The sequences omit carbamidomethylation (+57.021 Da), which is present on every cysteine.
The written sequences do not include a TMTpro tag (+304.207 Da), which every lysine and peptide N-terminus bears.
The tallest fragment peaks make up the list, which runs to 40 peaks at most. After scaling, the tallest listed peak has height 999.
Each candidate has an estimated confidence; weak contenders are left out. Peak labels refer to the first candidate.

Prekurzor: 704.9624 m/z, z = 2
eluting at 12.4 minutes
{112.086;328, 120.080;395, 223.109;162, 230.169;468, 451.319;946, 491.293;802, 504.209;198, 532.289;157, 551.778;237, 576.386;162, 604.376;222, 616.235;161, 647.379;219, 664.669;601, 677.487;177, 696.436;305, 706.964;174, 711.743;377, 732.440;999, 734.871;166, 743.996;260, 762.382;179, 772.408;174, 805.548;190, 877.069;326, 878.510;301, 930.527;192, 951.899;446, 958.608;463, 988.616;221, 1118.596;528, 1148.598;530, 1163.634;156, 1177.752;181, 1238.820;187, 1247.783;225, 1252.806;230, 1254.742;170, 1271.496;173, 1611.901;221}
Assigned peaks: [(451.319, "y1 +K"), (677.487, "y3 +LL"), (805.548, "y5 +AG"), (491.293, "b1 +W"), (604.376, "b2 +L"), (732.440, "b4 +AG"), (958.608, "b6 +LL"), (576.386, "a2")]
Sequence: WLAGLLK, probability 0.80
Neutral mass: 1407.910 Da

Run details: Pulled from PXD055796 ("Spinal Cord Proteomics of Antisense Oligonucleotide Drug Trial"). Taxon: Homo sapiens. Sample details: run type: fraction series; material: spinal cord tissue; extract: high-pH reversed-phase peptide fraction; fraction: 54. Digestion protease: trypsin. Fragment spectra were generated by HCD and measured on Orbitrap Astral.